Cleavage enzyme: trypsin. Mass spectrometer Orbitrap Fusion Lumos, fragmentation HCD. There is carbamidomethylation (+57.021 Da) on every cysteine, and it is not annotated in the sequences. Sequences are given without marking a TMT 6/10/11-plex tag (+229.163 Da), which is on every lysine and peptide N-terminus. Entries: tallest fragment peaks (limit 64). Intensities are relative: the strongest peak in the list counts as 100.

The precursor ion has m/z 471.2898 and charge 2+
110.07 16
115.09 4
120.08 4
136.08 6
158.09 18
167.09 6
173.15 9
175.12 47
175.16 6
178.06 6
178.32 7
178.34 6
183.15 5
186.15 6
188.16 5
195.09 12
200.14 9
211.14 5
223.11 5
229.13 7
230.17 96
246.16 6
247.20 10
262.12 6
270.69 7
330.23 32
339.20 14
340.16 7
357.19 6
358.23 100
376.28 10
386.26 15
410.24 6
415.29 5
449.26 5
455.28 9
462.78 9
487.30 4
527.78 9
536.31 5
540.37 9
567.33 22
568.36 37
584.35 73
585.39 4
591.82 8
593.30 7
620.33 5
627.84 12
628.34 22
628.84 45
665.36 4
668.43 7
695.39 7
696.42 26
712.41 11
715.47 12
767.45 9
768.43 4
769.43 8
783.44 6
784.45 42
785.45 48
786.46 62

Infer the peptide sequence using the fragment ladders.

The neutral mass of the precursor (m/z 471.2898, 2+) is 940.565 Da.

y ions in order from the C-terminus, measured from water plus a proton (19.018):
y1 175.12: +156.10 = R
y2 246.16: +71.04 = A
y4 487.30: +241.14 = a gap that fits L/I + Q (order open)
y5 584.35: +97.05 = P
Remaining mass between the last y ion and MH+: 357.22 = a gap that fits Q, or A + G, after taking off the terminal +229.16 (order open)

b series read N-terminus first; origin at a proton (1.007):
b 358.23: +357.22 = a gap that fits Q, or A + G, after taking off the terminal +229.16 (order open)
b 455.28: +97.05 = P
b 568.36: +113.08 = L/I
b 696.42: +128.06 = Q
Subtract the last b ion from the whole peptide (MH+, less water): 227.14 = a gap that fits A + R, or L/I + N, or Q + V (order open)

Combined: {357.22}PLQAR. These steps give only the mass of each gap. L is written for L/I.

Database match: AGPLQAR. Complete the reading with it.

- (tmt)-AG: calculated 357.222, observed 357.22
Calculated mass 940.566 Da; observed 940.565 Da.

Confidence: 95%
Labelled peaks: 158.09 -> y1-NH3 | 175.12 -> y1 | 229.13 -> y2-NH3 | 230.17 -> whole tag | 246.16 -> y2 | 330.23 -> a2 | 339.20 -> int(PLQ) | 357.19 -> y3-NH3 | 358.23 -> b2 | 410.24 -> int(PLQA) | 455.28 -> b3 | 462.78 -> prec-NH3++ | 487.30 -> y4 | 540.37 -> a4 | 567.33 -> y5-NH3 | 568.36 -> b4 | 584.35 -> y5 | 668.43 -> a5 | 696.42 -> b5